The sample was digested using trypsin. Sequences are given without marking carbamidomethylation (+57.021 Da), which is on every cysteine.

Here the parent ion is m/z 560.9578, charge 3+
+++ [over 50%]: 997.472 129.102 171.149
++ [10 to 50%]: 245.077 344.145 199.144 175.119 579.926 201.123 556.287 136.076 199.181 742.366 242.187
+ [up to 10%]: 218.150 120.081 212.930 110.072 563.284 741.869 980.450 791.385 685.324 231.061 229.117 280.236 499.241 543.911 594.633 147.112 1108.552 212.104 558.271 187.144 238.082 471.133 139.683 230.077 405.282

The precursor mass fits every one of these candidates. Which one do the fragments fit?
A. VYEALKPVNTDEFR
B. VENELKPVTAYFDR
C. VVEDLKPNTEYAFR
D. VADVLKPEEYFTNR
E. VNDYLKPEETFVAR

Pick C, VVEDLKPNTEYAFR.

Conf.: 99%
Fragment ions:
120.081,imm. F
136.076,imm. Y
171.149,a2+
175.119,y1+
199.144,b2+
201.123,internal VE-CO
212.104,internal PN
229.117,internal VE
242.187,internal LK
245.077,internal ED
344.145,internal VED
499.241,y8++
556.287,b5+
563.284,b10++
685.324,y5+
741.869,y12++
742.366,y12++ iso1
791.385,y13++
980.450,y8-NH3+
997.472,y8+
1108.552,b10-NH3+